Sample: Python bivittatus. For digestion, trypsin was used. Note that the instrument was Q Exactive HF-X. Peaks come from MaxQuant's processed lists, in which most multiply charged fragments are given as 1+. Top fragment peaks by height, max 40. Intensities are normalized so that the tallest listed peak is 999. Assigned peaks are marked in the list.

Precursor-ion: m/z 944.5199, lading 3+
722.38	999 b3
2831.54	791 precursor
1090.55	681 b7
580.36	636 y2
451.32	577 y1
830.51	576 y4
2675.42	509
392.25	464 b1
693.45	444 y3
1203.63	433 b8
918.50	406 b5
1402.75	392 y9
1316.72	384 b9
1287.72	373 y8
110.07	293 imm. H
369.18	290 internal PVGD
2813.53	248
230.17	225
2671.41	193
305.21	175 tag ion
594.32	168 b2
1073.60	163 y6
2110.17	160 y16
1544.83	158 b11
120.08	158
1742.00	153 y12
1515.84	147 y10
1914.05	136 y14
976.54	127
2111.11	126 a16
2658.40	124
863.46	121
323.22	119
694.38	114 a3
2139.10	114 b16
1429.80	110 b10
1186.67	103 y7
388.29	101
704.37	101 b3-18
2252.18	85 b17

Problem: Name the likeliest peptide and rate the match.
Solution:
- [TMTpro]-SW[Oxidation]QPVGDLLIDTLQDHLEK[TMTpro]	0.90